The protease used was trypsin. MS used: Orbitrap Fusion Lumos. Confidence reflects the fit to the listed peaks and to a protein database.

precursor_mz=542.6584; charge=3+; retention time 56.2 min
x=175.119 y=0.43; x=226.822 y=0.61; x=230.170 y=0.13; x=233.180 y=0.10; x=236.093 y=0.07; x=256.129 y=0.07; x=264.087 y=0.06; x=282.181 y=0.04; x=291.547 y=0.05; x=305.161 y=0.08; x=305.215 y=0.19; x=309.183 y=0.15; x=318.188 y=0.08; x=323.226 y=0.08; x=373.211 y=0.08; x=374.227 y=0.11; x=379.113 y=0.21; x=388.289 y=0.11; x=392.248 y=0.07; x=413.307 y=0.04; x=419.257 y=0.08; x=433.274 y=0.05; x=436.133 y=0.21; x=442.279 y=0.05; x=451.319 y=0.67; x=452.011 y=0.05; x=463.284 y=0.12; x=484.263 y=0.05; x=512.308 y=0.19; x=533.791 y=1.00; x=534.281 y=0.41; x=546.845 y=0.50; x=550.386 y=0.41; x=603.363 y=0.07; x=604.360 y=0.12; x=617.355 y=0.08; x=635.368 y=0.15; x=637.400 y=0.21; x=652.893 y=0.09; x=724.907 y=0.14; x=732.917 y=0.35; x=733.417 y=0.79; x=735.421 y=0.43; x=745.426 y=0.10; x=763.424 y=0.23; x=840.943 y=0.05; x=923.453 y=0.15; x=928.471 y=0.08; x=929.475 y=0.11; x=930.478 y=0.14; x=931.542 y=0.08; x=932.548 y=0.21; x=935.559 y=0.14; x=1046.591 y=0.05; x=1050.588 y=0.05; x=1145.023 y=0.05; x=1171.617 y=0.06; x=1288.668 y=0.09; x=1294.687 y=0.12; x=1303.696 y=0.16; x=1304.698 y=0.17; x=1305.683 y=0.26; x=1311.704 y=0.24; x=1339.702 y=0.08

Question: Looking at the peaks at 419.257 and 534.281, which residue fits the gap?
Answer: The residue matching the gap of 115.024 is asparagine (N) with deamidation, residue mass 115.027.

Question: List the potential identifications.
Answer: [TMTpro]-NN[Deamidated]GK[TMTpro]PALFR
ID confidence: 99%

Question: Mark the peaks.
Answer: y1 (175.119), y2-NH3 (305.161), intact tag (305.215), b1 (419.257), b4(2+) (512.308), b2 (534.281), y7(2+) (546.845), y5 (603.363), y8(2+) (604.360), b7(2+) (652.893)

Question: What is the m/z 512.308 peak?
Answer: The ion b4(2+) accounts for m/z 512.308: the first 4 residues (NNGK), charge 2+.

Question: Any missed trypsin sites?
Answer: No site was missed.

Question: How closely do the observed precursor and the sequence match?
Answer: Compared with the calculated m/z (542.6588), the error amounts to -0.8 ppm.